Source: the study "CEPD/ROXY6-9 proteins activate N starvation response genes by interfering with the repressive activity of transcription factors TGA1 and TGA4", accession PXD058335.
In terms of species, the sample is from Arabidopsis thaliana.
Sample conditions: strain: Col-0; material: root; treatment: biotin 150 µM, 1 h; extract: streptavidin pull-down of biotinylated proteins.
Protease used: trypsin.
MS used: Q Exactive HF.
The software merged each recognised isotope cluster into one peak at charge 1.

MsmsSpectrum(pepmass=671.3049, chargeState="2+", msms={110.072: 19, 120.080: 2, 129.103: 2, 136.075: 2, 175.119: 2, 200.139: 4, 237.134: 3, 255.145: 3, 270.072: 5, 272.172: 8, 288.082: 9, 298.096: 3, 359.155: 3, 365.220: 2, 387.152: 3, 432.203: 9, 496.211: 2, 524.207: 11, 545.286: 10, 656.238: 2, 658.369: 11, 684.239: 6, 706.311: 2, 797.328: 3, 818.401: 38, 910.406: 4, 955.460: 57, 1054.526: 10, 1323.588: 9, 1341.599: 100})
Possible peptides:
1. (fo)-GSDVHC(cam)ILC(cam)PR (0.75)
2. GS(fo)DVHC(cam)ILC(cam)PR (0.15)
3. something unlisted (0.10)
Too few site-determining ions to place the modification firmly.
Precursor neutral mass: 1340.595 Da
Peak labels for the first candidate: 110.072 = imm H, 175.119 = y1, 237.134 = int VH, 255.145 = y2-NH3, 270.072 = b3-H2O, 272.172 = y2, 288.082 = b3, 298.096 = int HC(cam), 359.155 = a4, 387.152 = b4, 432.203 = y3, 496.211 = a5, 524.207 = b5, 545.286 = y4, 658.369 = y5, 684.239 = b6, 797.328 = b7, 818.401 = y6, 910.406 = b8, 955.460 = y7, 1054.526 = y8, 1341.599 = prec